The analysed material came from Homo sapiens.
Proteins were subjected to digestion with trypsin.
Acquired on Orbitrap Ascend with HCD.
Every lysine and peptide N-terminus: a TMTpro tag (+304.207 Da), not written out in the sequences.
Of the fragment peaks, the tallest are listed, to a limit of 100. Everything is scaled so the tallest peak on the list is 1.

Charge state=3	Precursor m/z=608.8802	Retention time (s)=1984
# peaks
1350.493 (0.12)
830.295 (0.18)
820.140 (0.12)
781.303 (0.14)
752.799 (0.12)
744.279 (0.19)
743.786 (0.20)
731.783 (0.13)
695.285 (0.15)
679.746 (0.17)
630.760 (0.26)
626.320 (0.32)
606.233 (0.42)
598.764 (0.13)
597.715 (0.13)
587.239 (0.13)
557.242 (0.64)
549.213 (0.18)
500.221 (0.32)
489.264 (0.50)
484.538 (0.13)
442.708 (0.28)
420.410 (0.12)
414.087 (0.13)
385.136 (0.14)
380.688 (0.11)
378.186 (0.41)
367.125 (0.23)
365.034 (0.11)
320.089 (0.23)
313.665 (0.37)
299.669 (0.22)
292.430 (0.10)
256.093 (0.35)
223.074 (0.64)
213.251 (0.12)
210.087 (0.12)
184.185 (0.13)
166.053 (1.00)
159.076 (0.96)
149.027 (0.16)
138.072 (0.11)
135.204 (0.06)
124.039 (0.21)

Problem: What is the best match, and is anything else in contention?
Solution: S(+79.97)DHEEDNM(+15.99)EDGM(+15.99) (firm)

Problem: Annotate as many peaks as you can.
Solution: 166.053 y1, 223.074 y2, 587.239 b2, 549.213 b6 2+, 606.233 b7 2+, 679.746 b8 2+, 744.279 b9 2+, 830.295 b11 2+, 159.076 y2-CH4SO, 320.089 y3-H2O, 489.264 b2-H3PO4, 626.320 b3-H3PO4, 313.665 b3-H3PO4 2+, 378.186 b4-H3PO4 2+, 442.708 b5-H3PO4 2+, 500.221 b6-H3PO4 2+, 557.242 b7-H3PO4 2+, 597.715 b7-NH3 2+, 630.760 b8-H3PO4 2+, 695.285 b9-H3PO4 2+, 752.799 b10-H3PO4 2+, 781.303 b11-H3PO4 2+

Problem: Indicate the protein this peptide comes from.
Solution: Zinc finger E-box-binding homeobox 2 (ZEB2, O60315), residues 1203 to 1214.

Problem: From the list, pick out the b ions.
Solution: b2, b6, b7, b8, b9 and b11.

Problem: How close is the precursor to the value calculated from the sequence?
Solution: The calculated value is m/z 608.8802, and the resulting error is 0.0 ppm.

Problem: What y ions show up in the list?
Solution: y1 and y2.